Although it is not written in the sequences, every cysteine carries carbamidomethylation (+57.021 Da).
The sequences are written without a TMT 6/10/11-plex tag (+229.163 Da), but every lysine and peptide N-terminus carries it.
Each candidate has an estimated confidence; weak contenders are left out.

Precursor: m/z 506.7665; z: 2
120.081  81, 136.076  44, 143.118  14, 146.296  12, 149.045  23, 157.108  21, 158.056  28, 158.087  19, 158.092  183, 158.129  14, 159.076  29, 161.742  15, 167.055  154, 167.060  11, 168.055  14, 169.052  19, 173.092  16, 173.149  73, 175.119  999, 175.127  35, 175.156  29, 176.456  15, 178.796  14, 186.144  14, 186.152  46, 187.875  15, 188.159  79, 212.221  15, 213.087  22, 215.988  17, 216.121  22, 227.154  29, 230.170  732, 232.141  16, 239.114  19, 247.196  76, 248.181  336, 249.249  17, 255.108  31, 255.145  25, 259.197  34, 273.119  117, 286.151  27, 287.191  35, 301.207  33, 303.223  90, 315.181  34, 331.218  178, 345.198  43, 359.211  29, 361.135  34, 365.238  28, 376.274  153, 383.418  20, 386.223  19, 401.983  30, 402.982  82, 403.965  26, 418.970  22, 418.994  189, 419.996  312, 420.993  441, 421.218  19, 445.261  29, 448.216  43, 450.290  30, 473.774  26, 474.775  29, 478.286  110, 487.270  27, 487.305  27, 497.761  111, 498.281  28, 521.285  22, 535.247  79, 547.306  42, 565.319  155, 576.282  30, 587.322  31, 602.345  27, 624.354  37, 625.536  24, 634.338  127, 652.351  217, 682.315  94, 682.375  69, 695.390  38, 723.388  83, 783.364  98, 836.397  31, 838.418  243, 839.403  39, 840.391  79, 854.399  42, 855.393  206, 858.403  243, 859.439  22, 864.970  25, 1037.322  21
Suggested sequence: TFSSADR
Confidence: fairly confident
Chemical formula: C40[13C]4H70N11[15N]O15; Theoretical neutral mass: 1011.5188 Da; Precursor mass error: -0.4 ppm; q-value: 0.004; Source protein: Glutamyl aminopeptidase (ENPEP, Q07075); Residues whose order the peaks leave open: none
Peaks accounted for:
* 120.081 = F immonium
* 157.108 = y1-H2O
* 158.092 = y1-NH3
* 175.119 = y1
* 230.170 = cleaved tag
* 273.119 = y2-NH3
* 303.223 = a1
* 331.218 = b1
* 361.135 = internal SSAD
* 448.216 = y4
* 450.290 = a2
* 478.286 = b2
* 497.761 = precursor-H2O++
* 535.247 = y5
* 547.306 = b3-H2O
* 565.319 = b3
* 624.354 = a4
* 634.338 = b4-H2O
* 652.351 = b4
* 682.315 = y6
* 695.390 = a5
* 723.388 = b5
* 838.418 = b6

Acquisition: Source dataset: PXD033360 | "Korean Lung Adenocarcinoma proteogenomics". The sample analysed here came from Homo sapiens. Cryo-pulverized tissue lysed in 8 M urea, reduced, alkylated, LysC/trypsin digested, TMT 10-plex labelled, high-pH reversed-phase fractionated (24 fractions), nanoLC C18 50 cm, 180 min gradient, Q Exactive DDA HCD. Recorded for this sample: material: lung tissue; clinical group: never-smoker lung adenocarcinoma without EGFR or ALK alteration; extract: tryptic peptides, high-pH reversed-phase fraction, global proteome; fraction: 11. The peptides come from proteins digested with trypsin. The peptide ions were fragmented by HCD; the mass spectrometer was Q Exactive.